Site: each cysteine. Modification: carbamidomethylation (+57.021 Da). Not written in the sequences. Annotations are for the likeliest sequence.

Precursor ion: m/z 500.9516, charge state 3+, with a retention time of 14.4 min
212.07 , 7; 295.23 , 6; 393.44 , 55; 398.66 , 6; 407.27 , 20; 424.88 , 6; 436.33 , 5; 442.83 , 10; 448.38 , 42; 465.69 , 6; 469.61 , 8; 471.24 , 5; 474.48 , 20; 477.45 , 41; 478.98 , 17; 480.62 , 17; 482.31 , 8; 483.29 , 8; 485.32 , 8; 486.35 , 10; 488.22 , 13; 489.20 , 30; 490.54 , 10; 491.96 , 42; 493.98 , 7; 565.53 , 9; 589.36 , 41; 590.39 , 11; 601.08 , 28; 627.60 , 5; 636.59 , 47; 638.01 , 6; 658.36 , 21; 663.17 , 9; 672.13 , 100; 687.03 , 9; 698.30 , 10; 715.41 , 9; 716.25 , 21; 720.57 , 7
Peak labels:
589.36 y5
295.23 y5 2+
393.44 y7 2+ +PV
565.53 y10 2+ +KSE
601.08 y11 2+ +A
636.59 y12 2+ +A
424.88 y12 3+
672.13 y13 2+ +A
715.41 y14 2+ +S
477.45 y14 3+
716.25 b8
407.27 b9 2+ +P
485.32 y4-NH3
212.07 b3-H2O
482.31 b6-H2O
483.29 b6-NH3
698.30 b8-H2O
590.39 y5 isotope
Peptide call: ASAAAKSEPVSVQKK, probability 0.99
Elemental formula: C64H113N19O22 | Precursor error: +1.5 ppm | Explained intensity: 59% | Backbone bonds with an ion: 8 of 14 | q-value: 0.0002 | From protein: PDZ and LIM domain 5 (Pdlim5, Q9CRA2) | Residues: 84-98 | Measured neutral mass: 1499.833 Da | Order not fixed by the main ion series: K6-E8, S11-K15

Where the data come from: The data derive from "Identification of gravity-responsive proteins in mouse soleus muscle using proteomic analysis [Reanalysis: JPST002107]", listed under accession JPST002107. The sample was sourced from Mus musculus. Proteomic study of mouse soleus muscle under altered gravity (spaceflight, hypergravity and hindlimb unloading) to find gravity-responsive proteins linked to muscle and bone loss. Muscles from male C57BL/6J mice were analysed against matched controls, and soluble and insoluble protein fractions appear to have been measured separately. Proteolytic enzyme: trypsin. Mass spectrometer: LTQ Orbitrap Elite. Fragmentation method: CID. Fragment m/z values are accurate only to about 0.5.